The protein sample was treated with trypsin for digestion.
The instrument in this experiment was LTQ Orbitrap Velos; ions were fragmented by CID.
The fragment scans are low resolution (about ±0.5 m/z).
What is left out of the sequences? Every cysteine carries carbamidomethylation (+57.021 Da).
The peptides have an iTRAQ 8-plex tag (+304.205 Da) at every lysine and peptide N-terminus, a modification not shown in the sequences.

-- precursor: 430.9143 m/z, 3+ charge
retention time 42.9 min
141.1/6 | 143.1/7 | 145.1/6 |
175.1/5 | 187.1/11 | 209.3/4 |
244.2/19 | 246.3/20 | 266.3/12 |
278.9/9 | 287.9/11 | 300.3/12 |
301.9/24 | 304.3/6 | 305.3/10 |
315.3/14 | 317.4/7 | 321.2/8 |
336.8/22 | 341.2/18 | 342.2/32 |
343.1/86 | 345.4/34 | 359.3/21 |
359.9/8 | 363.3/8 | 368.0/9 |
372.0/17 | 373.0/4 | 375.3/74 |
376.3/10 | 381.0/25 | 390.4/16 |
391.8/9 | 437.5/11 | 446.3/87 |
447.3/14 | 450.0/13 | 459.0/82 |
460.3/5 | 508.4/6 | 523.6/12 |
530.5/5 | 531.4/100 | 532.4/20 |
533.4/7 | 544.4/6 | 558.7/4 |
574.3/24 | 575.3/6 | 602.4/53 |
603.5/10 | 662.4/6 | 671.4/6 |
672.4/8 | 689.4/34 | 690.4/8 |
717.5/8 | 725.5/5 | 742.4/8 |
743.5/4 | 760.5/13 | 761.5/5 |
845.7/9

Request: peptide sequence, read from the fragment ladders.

For the precursor at m/z 430.9143 in charge state 3+, the neutral mass is 1289.721 Da.

y ions: C-terminus first, starting mass water plus a proton (19.018):
y1 175.1: +156.1 = R
y2 246.3: +71.2 = A
y3 375.3: +129.0 = E
y4 446.3: +71.0 = A
y5 574.3: +128.0 = Q
y6 689.4: +115.1 = D
y7 760.5: +71.1 = A
From the last y ion to the whole peptide (MH+): 530.2 = a mass that would fit E + P, or L/I + L/I, after taking off the terminal +304.21

b series | from N-terminus | start H+ (1.007):
b2 531.4: +530.4 = a mass that would fit E + P, or L/I + L/I, after taking off the terminal +304.21
b3 602.4: +71.0 = A
b4 717.5: +115.1 = D
b5 845.7: +128.2 = Q

What the steps support is (530.4 Da)ADQAEAR; they leave the rest open.

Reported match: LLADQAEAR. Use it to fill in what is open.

530.4 = [+304.2054]-LL (calculated 530.373)
Its calculated mass is 1289.725 Da, and the precursor gives 1289.721.

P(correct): 0.99
Identified fragments: y1+ at 175.1 | y2+ at 246.3 | y5-H2O++ at 278.9 | y5++ at 287.9 | y6++ at 345.4 | b4++ at 359.3 | y3+ at 375.3 | y3+ isotope at 376.3 | y7++ at 381.0 | a1+ at 390.4 | y8++ at 437.5 | y4+ at 446.3 | y4+ isotope at 447.3 | b6-H2O++ at 450.0 | b6++ at 459.0 | b7++ at 523.6 | b2+ at 531.4 | b2+ isotope at 532.4 | y5+ at 574.3 | y5+ isotope at 575.3 | b3+ at 602.4 | b3+ isotope at 603.5 | y6-H2O+ at 671.4 | y6-NH3+ at 672.4 | y6+ at 689.4 | y6+ isotope at 690.4 | b4+ at 717.5 | y7-H2O+ at 742.4 | y7-H2O+ isotope at 743.5 | y7+ at 760.5 | y7+ isotope at 761.5 | b5+ at 845.7